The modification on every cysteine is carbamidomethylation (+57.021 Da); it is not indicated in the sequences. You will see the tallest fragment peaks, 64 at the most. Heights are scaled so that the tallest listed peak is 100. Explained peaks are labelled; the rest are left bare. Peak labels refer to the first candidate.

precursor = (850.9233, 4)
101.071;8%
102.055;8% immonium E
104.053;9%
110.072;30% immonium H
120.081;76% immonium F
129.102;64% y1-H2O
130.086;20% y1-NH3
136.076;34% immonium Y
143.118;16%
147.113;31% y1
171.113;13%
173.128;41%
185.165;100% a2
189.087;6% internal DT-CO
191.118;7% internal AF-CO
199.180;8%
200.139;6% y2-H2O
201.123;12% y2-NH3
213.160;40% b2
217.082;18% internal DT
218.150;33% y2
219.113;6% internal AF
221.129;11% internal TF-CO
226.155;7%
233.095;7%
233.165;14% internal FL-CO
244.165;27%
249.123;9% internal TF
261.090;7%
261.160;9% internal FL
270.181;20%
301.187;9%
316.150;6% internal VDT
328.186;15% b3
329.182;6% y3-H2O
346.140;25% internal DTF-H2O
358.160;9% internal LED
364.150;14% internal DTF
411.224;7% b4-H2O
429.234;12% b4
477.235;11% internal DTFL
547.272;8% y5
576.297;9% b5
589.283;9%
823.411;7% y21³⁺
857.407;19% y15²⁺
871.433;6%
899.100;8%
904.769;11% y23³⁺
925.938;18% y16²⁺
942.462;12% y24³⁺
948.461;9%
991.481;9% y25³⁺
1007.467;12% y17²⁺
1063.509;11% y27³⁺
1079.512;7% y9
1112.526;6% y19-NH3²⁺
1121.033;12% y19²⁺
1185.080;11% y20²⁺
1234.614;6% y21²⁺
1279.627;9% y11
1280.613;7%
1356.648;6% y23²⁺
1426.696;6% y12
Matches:
- LVDTFLEDVKNLYHSEAFSINFRDAEEAK, confident
Theoretical neutral mass: 3399.6623 Da
Precursor error: +0.5 ppm
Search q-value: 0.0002
Protein's organism: Bos taurus
Neutral mass: 3399.664 Da

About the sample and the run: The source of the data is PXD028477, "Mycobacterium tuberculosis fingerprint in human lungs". The study's record names Homo sapiens and Mycobacterium tuberculosis H37Rv. Experimental condition: material: exhaled breath condensate; extract: total protein, trypsin digest. Peptides were generated by digestion with trypsin. Spectrometer: Q Exactive HF-X.